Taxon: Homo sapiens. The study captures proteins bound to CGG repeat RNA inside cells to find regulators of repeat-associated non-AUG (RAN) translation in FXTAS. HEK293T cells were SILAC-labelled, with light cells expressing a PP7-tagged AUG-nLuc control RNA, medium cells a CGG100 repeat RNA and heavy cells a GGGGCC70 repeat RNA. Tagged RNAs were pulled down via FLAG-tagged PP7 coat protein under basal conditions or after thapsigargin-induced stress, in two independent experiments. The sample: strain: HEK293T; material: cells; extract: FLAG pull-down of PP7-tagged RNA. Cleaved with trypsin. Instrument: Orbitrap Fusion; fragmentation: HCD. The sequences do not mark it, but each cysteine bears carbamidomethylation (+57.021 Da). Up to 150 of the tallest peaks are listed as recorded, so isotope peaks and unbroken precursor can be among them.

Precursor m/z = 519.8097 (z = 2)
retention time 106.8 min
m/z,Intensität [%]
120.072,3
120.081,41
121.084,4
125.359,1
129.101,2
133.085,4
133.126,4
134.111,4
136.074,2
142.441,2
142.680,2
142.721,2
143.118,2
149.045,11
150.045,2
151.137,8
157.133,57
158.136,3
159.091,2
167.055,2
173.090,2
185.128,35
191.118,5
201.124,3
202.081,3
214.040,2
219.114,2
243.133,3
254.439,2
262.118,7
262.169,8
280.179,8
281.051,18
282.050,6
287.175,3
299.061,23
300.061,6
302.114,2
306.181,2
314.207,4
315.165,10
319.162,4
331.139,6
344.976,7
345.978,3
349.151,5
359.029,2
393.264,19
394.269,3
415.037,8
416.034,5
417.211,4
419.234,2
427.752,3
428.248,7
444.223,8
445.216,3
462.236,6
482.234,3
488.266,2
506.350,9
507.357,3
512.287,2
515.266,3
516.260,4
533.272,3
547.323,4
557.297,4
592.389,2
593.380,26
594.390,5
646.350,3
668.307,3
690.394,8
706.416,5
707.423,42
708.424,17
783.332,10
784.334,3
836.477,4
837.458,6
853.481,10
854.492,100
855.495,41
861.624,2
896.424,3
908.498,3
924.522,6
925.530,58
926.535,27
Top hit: LAFNSLLEK[Label:2H(4)]
Probability: 99%
Calculated mass: 1037.6059 Da
Mass error: -1.0 ppm
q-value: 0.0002
Protein's organism: Homo sapiens
Observed mass: 1037.605 Da
Stretches of unproven order: none
Peak assignments:
mz,ion
120.081,F immonium
121.084,F immonium isotope
133.126,y(1)-H2O
134.111,y(1)-NH3
151.137,y(1)
157.133,a(2)
158.136,a(2) isotope
185.128,b(2)
191.118,internal AF-CO
201.124,internal SL
202.081,internal NS
219.114,internal AF
243.133,internal LE
262.118,internal FN
262.169,y(2)-H2O
280.179,y(2)
314.207,internal SLL
315.165,internal NSL
331.139,internal FNS-H2O
349.151,internal FNS
393.264,y(3)
394.269,y(3) isotope
419.234,y(7)-NH3 2+
427.752,y(7) 2+
428.248,internal NSLL
462.236,internal FNSL
506.350,y(4)
507.357,y(4) isotope
515.266,b(5)-H2O
533.272,b(5)
593.380,y(5)
646.350,b(6)
690.394,y(6)-NH3
707.423,y(6)
708.424,y(6) isotope
836.477,y(7)-H2O
837.458,y(7)-NH3
854.492,y(7)
855.495,y(7) isotope
908.498,y(8)-NH3
925.530,y(8)
926.535,y(8) isotope